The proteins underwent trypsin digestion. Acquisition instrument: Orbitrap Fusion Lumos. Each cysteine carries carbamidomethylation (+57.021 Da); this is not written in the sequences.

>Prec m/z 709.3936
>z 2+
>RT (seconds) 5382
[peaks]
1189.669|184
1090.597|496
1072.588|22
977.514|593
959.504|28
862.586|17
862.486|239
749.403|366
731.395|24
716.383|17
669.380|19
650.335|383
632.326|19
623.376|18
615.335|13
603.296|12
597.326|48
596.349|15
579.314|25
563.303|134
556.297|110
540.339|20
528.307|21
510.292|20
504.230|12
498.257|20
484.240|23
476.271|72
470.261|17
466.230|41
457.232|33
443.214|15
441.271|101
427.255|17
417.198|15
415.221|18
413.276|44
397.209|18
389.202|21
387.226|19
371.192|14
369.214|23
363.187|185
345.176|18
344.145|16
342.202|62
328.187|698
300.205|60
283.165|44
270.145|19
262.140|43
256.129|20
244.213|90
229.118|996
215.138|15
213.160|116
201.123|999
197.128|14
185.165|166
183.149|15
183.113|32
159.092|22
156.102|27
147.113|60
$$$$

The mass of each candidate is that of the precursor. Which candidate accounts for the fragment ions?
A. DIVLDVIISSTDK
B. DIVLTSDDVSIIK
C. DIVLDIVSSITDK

C

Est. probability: 99%
Interpreted peaks: 201.123 = a2, 229.118 = b2, 328.187 = b3, 977.514 = y9, 1090.597 = y10, 650.335 = y6, 749.403 = y7, 862.486 = y8, 363.187 = y3, 1189.669 = y11, 185.165 = IV-CO internal, 563.303 = y5, 213.160 = IV internal, 556.297 = b5, 441.271 = b4, 476.271 = y4, 342.202 = LDI internal, 147.113 = y1, 413.276 = a4, 262.140 = y2, 959.504 = y9-H2O, 731.395 = y7-H2O, 1072.588 = y10-H2O, 389.202 = SSIT internal, 632.326 = y6-H2O, 669.380 = b6, 387.226 = IVSS internal, 345.176 = y3-H2O, 415.221 = DIVS internal, 417.198 = SITD internal, 215.138 = IT internal, 197.128 = IT-H2O internal